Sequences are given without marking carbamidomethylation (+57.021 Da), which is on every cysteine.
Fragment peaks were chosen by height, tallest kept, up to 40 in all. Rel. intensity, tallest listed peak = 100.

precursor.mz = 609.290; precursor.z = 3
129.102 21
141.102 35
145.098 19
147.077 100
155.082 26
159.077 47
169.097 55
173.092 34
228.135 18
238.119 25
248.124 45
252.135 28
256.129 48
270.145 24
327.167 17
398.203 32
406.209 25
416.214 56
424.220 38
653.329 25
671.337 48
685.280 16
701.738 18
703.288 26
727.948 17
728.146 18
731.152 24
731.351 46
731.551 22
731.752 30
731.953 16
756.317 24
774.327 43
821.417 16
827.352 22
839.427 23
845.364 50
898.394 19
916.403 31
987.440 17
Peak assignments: 147.077 y2 | 248.124 y3 | 416.214 y5 | 671.337 y8 | 839.427 y10 | 173.092 b2 | 703.288 b8 | 774.327 b9 | 845.364 b10 | 916.403 b11 | 987.440 b12 | 398.203 y5-18 | 653.329 y8-18 | 821.417 y10-18 | 155.082 b2-18 | 685.280 b8-18 | 756.317 b9-18 | 827.352 b10-18 | 898.394 b11-18 | 145.098 a2 | 141.102 int AP-28 | 159.077 int GT | 169.097 int AP | 238.119 int PGT-18 | 252.135 int TPA-18 | 256.129 int PGT | 270.145 int TPA | 327.167 int APGT | 424.220 int PAPGT
Call: ATSGGEEAAAAAPAPGTPATGA
Confidence: fairly confident
Molecular formula: C75H120N22O31 | Calculated mass: 1824.8490 Da | Bond coverage: 10 of 21 | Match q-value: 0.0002 | Residues the ladder does not order: A1-T2, S3-A8, P13-A14, P15-T17, P18-A19, G21-A22

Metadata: Digestion protease: Asp-N. Setup: Orbitrap Exploris 480, HCD.